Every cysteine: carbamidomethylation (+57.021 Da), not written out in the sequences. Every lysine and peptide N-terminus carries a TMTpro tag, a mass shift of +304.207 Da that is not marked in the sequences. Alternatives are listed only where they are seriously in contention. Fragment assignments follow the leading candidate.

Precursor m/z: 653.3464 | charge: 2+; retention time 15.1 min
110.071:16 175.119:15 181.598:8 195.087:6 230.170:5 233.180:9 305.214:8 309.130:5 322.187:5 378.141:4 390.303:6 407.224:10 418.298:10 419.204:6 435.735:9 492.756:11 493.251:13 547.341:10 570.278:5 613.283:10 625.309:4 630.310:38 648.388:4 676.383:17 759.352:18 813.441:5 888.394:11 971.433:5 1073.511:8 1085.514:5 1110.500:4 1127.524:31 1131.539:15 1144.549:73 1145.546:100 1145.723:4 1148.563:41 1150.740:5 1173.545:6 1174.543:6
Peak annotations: 175.12 = y1 +R; 322.19 = y2 +F; 493.25 = y4 +GN; 630.31 = y5 +H; 759.35 = y6 +E; 888.39 = y7 +E; 418.30 = b1 +I; 547.34 = b2 +E; 676.38 = b3 +E; 813.44 = b4 +H; 407.22 = b4^2; 435.74 = b5^2 +G; 492.76 = b6^2 +N; 419.20 = y3-17; 613.28 = y5-17; 390.30 = a1; 648.39 = a3; 309.13 = int HGN; 110.07 = imm. H; 305.21 = whole tag
Possible identities: {"IEEHGNFR": "99%"}
Mods: only the fixed ones
Calculated mass: 1304.6798 Da
Precursor error: -1.2 ppm
Intensity explained: 40%
Backbone bonds with an ion: 7 of 7
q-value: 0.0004
Precursor neutral mass: 1304.678 Da

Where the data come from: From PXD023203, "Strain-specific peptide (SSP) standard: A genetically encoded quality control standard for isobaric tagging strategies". The sample is from Mus musculus. Conditions of this sample: material: liver; mixed channels: liver from 8 mouse strains (129S1/SvImJ, A/J, C57BL/6J, CAST/EiJ, NOD/ShiLtJ, NZO/HlLtJ, PWK/PhJ, WSB/EiJ). enzyme=trypsin. Instrument: Orbitrap Eclipse; fragmentation: HCD.